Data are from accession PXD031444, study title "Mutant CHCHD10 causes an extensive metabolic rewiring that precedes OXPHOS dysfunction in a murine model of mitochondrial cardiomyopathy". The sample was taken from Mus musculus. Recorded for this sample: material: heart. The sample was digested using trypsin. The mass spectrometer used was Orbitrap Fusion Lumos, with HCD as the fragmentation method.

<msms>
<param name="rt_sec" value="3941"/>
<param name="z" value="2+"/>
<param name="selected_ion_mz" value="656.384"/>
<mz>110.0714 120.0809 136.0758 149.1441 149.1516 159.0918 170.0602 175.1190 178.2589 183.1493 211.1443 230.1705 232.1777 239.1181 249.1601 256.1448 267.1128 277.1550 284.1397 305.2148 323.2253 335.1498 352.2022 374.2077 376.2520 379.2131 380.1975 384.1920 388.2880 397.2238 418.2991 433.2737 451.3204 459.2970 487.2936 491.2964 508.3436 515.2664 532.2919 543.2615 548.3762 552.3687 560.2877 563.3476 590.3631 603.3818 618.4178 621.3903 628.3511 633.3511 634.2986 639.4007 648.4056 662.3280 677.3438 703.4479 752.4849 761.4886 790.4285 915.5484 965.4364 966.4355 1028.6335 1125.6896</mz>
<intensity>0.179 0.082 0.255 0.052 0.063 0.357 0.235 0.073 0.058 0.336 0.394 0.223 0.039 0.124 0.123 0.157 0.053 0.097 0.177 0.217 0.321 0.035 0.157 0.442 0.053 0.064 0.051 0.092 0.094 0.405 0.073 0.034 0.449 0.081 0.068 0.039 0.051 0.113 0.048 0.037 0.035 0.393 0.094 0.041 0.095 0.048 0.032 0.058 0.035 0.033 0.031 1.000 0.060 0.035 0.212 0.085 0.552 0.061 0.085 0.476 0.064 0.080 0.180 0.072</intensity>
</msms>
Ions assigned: 136.0758: immonium Y, 159.0918: immonium W, 183.1493: int(PL-28), 211.1443: int(PL), 249.1601: int(LY-28), 256.1448: a2, 277.1550: int(LY), 284.1397: b2, 305.2148: cleaved tag, 374.2077: int(PLY), 379.2131: b3-18, 397.2238: b3, 451.3204: y1, 487.2936: int(PLYL), 532.2919: a4, 552.3687: y2, 560.2877: b4, 563.3476: y7^2, 621.3903: y3-18, 639.4007: y3, 752.4849: y4, 915.5484: y5, 1028.6335: y6, 1125.6896: y7
What it could be: {"WPLYLSTK[+304.2071]": 0.99}
Formula: C58[13C]7H99N11[15N]2O15
Theoretical neutral mass: 1310.7559 Da
Matched intensity: 65%
Bond coverage: 7 of 7
Neutral mass: 1310.753 Da
Order not shown by the fragments: none